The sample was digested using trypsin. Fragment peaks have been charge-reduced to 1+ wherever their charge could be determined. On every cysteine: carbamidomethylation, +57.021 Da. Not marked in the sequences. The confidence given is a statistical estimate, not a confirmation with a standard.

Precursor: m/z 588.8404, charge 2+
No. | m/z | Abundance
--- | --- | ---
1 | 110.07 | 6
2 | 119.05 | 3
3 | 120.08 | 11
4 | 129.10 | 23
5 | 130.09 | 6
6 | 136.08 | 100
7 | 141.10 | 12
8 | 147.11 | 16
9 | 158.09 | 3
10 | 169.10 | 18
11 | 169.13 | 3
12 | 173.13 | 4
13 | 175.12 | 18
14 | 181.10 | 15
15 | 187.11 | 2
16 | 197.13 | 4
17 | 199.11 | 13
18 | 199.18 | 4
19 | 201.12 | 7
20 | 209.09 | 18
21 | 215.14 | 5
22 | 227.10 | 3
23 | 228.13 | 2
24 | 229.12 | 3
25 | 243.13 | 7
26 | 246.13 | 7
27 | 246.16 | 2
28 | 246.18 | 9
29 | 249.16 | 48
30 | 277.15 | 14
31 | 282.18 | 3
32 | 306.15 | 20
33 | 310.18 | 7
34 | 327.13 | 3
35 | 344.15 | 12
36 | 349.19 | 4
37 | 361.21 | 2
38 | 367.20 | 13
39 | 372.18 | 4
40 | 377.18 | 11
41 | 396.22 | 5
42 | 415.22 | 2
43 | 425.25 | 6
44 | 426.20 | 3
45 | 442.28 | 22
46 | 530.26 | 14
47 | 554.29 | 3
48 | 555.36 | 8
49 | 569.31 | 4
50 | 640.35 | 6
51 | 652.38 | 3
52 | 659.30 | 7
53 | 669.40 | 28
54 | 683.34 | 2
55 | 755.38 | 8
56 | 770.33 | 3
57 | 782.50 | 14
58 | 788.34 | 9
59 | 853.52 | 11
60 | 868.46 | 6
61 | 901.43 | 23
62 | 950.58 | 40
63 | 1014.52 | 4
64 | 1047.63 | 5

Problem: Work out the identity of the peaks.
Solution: 175.12 (y1) | 246.16 (y2) | 442.28 (y4) | 555.36 (y5) | 669.40 (y6) | 782.50 (y7) | 853.52 (y8) | 950.58 (y9) | 1047.63 (y10) | 227.10 (b2) | 158.09 (y1-NH3) | 425.25 (y4-NH3) | 652.38 (y6-NH3) | 209.09 (b2-H2O) | 306.15 (b3-H2O) | 377.18 (b4-H2O) | 199.11 (a2) | 282.18 (int. PAL) | 396.22 (int. PALN)

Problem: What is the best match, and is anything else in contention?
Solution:
* EPPALNLPVAR [very strong]

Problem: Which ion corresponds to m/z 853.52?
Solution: m/z 853.52 represents y8, namely the last 8 residues (ALNLPVAR), charge 1+.

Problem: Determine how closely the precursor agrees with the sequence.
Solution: Calc. m/z 588.8404, error 0.0 ppm.

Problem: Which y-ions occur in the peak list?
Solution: y1, y2, y4, y5, y6, y7, y8, y9 and y10.

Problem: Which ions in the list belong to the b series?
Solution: b2.